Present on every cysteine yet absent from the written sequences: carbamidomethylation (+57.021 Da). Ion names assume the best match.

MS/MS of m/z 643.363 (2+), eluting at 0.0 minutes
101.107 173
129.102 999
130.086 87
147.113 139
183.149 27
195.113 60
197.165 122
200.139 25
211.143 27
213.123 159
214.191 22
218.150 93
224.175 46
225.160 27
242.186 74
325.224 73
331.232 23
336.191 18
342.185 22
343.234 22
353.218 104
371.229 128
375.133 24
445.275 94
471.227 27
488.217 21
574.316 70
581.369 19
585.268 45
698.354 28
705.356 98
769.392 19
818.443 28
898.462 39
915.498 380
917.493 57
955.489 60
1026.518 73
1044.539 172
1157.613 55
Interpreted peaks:
147.113 y1 +K
218.150 y2 +A
331.232 y3 +L
445.275 y4 +N
574.316 y5 +E
705.356 y6 +M
818.443 y7 +I
915.498 y8 +P
1044.539 y9 +E
1157.613 y10 +I
242.186 b2 +KI
371.229 b3 +E
581.369 b5 +PI
955.489 b8 +MEN
129.102 y1-H2O
130.086 y1-NH3
200.139 y2-H2O
898.462 y8-NH3
1026.518 y9-H2O
224.175 b2-H2O
225.160 b2-NH3
353.218 b3-H2O
101.107 a1
214.191 a2
343.234 a3
183.149 int. PI-CO
211.143 int. PI
342.185 int. PIM
375.133 int. MEN
471.227 int. EPIM
488.217 int. IMEN
585.268 int. PIMEN
698.354 int. PIMENL
Potential peptides:
  KIEPIMENLAK (0.99)
Modified residues: none
Elemental formula: C57H100N14O17S
Theoretical neutral mass: 1284.7112 Da
Explained intensity: 87%
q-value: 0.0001
Measured neutral mass: 1284.711 Da

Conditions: Sample conditions: organism: Helicobacter pylori. Protease for the digest: trypsin.